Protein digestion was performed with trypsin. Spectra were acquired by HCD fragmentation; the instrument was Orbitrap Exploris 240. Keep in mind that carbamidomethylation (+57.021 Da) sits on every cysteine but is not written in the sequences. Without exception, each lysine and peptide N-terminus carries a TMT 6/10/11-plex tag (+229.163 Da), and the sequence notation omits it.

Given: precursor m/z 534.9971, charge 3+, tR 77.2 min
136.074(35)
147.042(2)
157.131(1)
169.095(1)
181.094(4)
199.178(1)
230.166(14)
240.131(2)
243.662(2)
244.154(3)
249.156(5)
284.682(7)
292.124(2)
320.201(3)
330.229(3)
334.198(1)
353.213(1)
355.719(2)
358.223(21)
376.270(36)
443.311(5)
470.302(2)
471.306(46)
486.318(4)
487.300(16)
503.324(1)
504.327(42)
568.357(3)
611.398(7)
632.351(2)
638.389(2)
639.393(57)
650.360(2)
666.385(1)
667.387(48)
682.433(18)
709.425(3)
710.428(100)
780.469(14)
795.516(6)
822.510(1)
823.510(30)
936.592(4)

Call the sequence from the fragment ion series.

At charge 3+, a precursor m/z of 534.9971 gives a neutral mass of 1601.969 Da.

Series: y; read from: C-terminus; start: water plus a proton (19.018):
y1 376.270: +357.252 = K(+229.16)
y2 504.327: +128.057 = Q
y3 667.387: +163.060 = Y
y4 780.469: +113.082 = L/I
From: last y ion; to: whole peptide (MH+); difference: 822.51 = a stretch of undetermined residues

Start at 1.007 (a proton) and follow the b series from the N-terminus:
b1 358.223: +357.216 = Q with the terminal +229.16
b2 471.306: +113.083 = L/I
b3 568.357: +97.051 = P
b4 639.393: +71.036 = A
b5 710.428: +71.035 = A
b6 823.510: +113.082 = L/I
b7 936.592: +113.082 = L/I
Step from the last b ion to MH+ less water: 648.37 = a stretch of undetermined residues

The match is the peptide QLPAAILYQK. Its calculated mass is 1601.991 Da. Telling L from I takes more than these masses.

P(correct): 99%
What each peak is: imm(Y) 136.074, PA internal 169.095, cleaved tag 230.166, PAA internal 240.131, y2-NH3++ 244.154, YQ internal 292.124, a1 330.229, y3++ 334.198, LPAA internal 353.213, b1 358.223, y1 376.270, a2 443.311, b2 471.306, y2-H2O 486.318, y2-NH3 487.300, y2 504.327, b3 568.357, a4 611.398, b4 639.393, y3-NH3 650.360, y3 667.387, a5 682.433, b5 710.428, y4 780.469, a6 795.516, b6 823.510, b7 936.592